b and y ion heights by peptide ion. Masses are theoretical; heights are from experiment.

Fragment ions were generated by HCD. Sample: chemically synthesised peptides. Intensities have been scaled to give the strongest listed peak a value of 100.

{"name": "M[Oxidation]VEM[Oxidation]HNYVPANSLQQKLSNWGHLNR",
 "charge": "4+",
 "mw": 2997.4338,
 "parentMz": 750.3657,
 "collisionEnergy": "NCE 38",
 "msms": [[175.119, 50.8, "y1"], [247.111, 16.2, "b2"], [289.162, 26.8, "y2"], [376.154, 12.0, "b3"], [387.649, 44.2, "b6++"], [402.246, 29.2, "y3"], [469.181, 23.3, "b7++"], [539.305, 18.2, "y4"], [596.326, 66.5, "y5"], [612.833, 13.2, "y10++"], [774.291, 38.6, "b6"], [782.406, 43.5, "y6"], [797.434, 17.5, "y13++"], [896.449, 33.1, "y7"], [897.972, 22.3, "y15++"], [933.490, 17.2, "y16++"], [937.354, 44.1, "b7"], [982.016, 53.3, "y17++"], [983.481, 100.0, "y8"], [1036.423, 22.9, "b8"], [1096.565, 78.3, "y9"], [1224.660, 40.1, "y10"], [1352.718, 33.1, "y11"]]}

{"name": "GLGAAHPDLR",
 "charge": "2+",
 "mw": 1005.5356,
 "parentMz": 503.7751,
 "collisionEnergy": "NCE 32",
 "msms": [[171.113, 11.0, "b2"], [175.119, 8.2, "y1"], [228.134, 17.9, "b3"], [288.203, 100.0, "y2"], [299.171, 6.2, "b4"], [319.174, 16.3, "y5++"], [354.693, 5.3, "y6++"], [370.208, 2.9, "b5"], [390.212, 5.8, "y7++"], [403.230, 3.4, "y3"], [418.722, 25.8, "y8++"], [475.264, 5.1, "y9++"], [500.283, 55.8, "y4"], [507.267, 19.8, "b6"], [604.320, 0.4, "b7"], [637.342, 25.3, "y5"], [708.379, 22.5, "y6"], [719.347, 19.6, "b8"], [779.416, 5.1, "y7"], [832.431, 0.8, "b9"], [836.437, 32.6, "y8"]]}

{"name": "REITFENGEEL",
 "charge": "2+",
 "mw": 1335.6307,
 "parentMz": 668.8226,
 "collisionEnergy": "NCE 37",
 "msms": [[132.102, 52.7, "y1"], [261.145, 8.4, "y2"], [286.151, 16.5, "b2"], [388.701, 4.9, "b6++"], [399.235, 23.1, "b3"], [474.233, 29.9, "b8++"], [500.283, 43.1, "b4"], [647.351, 71.7, "b5"], [776.394, 100.0, "b6"], [890.437, 45.0, "b7"], [947.458, 69.6, "b8"], [1076.501, 94.8, "b9"], [1205.543, 19.5, "b10"]]}

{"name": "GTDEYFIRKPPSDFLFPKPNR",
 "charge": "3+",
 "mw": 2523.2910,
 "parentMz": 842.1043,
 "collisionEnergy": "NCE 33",
 "msms": [[159.076, 4.9, "b2"], [175.119, 9.6, "y1"], [274.103, 8.4, "b3"], [306.185, 12.9, "y5++"], [379.719, 11.9, "y6++"], [386.215, 21.3, "y3"], [403.146, 9.0, "b4"], [436.261, 2.0, "y7++"], [509.795, 3.4, "y8++"], [514.310, 6.2, "y4"], [566.209, 4.0, "b5"], [604.309, 4.2, "b10++"], [611.362, 100.0, "y5"], [659.351, 3.4, "y11++"], [696.351, 2.8, "b12++"], [707.878, 19.3, "y12++"], [713.278, 2.7, "b6"], [753.865, 13.4, "b13++"], [758.431, 38.7, "y6"], [826.362, 1.5, "b7"], [827.399, 6.2, "b14++"], [849.976, 5.2, "y14++"], [871.515, 13.0, "y7"], [883.941, 6.0, "b15++"], [906.518, 7.0, "y15++"], [957.475, 4.1, "b16++"], [980.052, 13.4, "y16++"], [982.463, 8.2, "b8"], [1018.583, 16.5, "y8"], [1061.583, 10.1, "y17++"], [1110.558, 14.3, "b9"], [1126.105, 2.3, "y18++"], [1133.610, 4.3, "y9"], [1183.618, 4.6, "y19++"], [1207.611, 1.4, "b10"], [1220.642, 4.2, "y10"], [1317.695, 6.8, "y11"], [1414.748, 4.4, "y12"], [1506.722, 2.9, "b13"]]}

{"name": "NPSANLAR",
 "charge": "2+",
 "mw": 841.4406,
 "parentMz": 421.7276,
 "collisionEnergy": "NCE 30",
 "msms": [[175.119, 38.5, "y1"], [212.103, 20.2, "b2"], [246.156, 56.8, "y2"], [359.240, 22.7, "y3"], [364.706, 94.3, "y7++"], [473.283, 49.1, "y4"], [544.320, 89.8, "y5"], [597.299, 2.3, "b6"], [631.352, 100.0, "y6"], [728.405, 15.8, "y7"]]}

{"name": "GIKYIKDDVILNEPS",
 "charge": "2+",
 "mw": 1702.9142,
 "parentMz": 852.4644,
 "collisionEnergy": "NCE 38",
 "msms": [[106.050, 7.3, "y1"], [171.113, 2.3, "b2"], [203.103, 100.0, "y2"], [299.208, 5.5, "b3"], [332.145, 1.0, "y3"], [409.742, 0.4, "b7++"], [462.271, 20.3, "b4"], [467.256, 2.9, "b8++"], [516.790, 1.2, "b9++"], [573.332, 0.8, "b10++"], [575.355, 11.8, "b5"], [703.450, 1.2, "b6"], [818.477, 1.5, "b7"], [933.504, 4.0, "b8"], [1032.572, 7.0, "b9"], [1145.656, 6.0, "b10"], [1258.741, 1.9, "b11"], [1372.783, 0.8, "b12"], [1501.826, 0.7, "b13"]]}

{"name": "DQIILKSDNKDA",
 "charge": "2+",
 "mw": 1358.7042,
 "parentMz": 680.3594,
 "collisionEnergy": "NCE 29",
 "msms": [[205.082, 3.8, "y2"], [244.093, 100.0, "b2"], [333.177, 4.8, "y3"], [357.177, 54.2, "b3"], [389.190, 0.4, "y7++"], [445.733, 1.0, "y8++"], [447.220, 8.7, "y4"], [470.261, 19.0, "b4"], [502.275, 3.0, "y9++"], [558.817, 9.0, "y10++"], [562.247, 2.1, "y5"], [578.322, 2.1, "b10++"], [583.345, 3.9, "b5"], [622.846, 5.1, "y11++"], [635.836, 20.0, "b11++"], [649.279, 10.3, "y6"], [711.440, 0.2, "b6"], [777.374, 13.0, "y7"], [798.472, 1.2, "b7"], [890.458, 17.1, "y8"], [913.499, 4.9, "b8"], [1003.542, 16.4, "y9"], [1027.542, 3.3, "b9"], [1116.626, 6.1, "y10"], [1155.637, 0.6, "b10"]]}

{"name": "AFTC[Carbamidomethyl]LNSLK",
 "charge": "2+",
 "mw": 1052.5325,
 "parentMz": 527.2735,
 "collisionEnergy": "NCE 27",
 "msms": [[147.113, 6.8, "y1"], [219.113, 29.7, "b2"], [260.197, 3.2, "y2"], [320.160, 6.4, "b3"], [347.229, 4.7, "y3"], [367.697, 4.2, "y6++"], [418.221, 28.2, "y7++"], [461.272, 8.1, "y4"], [491.755, 7.9, "y8++"], [574.356, 19.0, "y5"], [734.387, 35.2, "y6"], [835.434, 100.0, "y7"], [982.503, 2.7, "y8"]]}

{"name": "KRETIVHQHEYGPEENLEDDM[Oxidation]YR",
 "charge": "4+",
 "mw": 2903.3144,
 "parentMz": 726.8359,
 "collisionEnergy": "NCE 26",
 "msms": [[175.119, 7.3, "y1"], [338.182, 6.5, "y2"], [358.139, 2.5, "y5++"], [364.227, 1.8, "b6++"], [432.756, 3.8, "b7++"], [479.203, 9.8, "y7++"], [485.218, 8.5, "y3"], [493.588, 7.6, "b12+++"], [496.785, 2.3, "b8++"], [525.939, 6.5, "b13+++"], [565.315, 6.9, "b9++"], [568.953, 35.8, "b14+++"], [600.245, 17.0, "y4"], [600.745, 2.1, "y9++"], [611.967, 49.6, "b15+++"], [629.836, 12.5, "b10++"], [649.982, 100.0, "b16+++"], [687.676, 30.6, "b17+++"], [711.368, 22.0, "b11++"], [715.272, 79.1, "y5"], [730.691, 12.3, "b18+++"], [739.879, 47.2, "b12++"], [769.033, 2.1, "b19+++"], [788.405, 2.2, "b13++"], [844.314, 92.7, "y6"], [852.926, 43.3, "b14++"], [856.387, 1.5, "b21+++"], [864.505, 2.5, "b7"], [917.448, 53.3, "b15++"], [957.398, 15.8, "y7"], [974.469, 81.6, "b16++"], [992.564, 2.2, "b8"], [1031.011, 8.9, "b17++"], [1071.441, 9.0, "y8"]]}

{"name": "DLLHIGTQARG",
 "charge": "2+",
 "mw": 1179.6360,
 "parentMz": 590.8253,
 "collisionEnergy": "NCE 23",
 "msms": [[229.118, 16.5, "b2"], [232.140, 2.3, "y2"], [303.178, 3.7, "y3"], [342.202, 6.9, "b3"], [420.228, 89.6, "y8++"], [431.236, 4.6, "y4"], [476.770, 47.7, "y9++"], [479.261, 49.4, "b4"], [532.284, 7.6, "y5"], [533.312, 21.8, "y10++"], [553.309, 12.4, "b10++"], [589.305, 100.0, "y6"], [592.345, 54.4, "b5"], [649.367, 4.0, "b6"], [702.389, 56.1, "y7"], [839.448, 25.7, "y8"], [952.532, 3.9, "y9"]]}

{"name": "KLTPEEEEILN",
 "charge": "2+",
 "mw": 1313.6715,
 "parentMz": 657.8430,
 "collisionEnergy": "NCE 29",
 "msms": [[133.061, 100.0, "y1"], [242.186, 5.6, "b2"], [246.145, 59.3, "y2"], [343.234, 27.1, "b3"], [349.690, 0.4, "b6++"], [359.229, 2.5, "y3"], [414.211, 2.2, "b7++"], [478.732, 10.6, "b8++"], [488.271, 0.9, "y4"], [535.274, 6.0, "b9++"], [569.329, 3.8, "b5"], [591.816, 3.2, "b10++"], [617.314, 0.9, "y5"], [698.372, 6.0, "b6"], [827.415, 10.0, "b7"], [956.457, 71.9, "b8"], [972.452, 6.5, "y8"], [1069.541, 99.5, "b9"], [1073.500, 0.6, "y9"], [1182.625, 38.4, "b10"]]}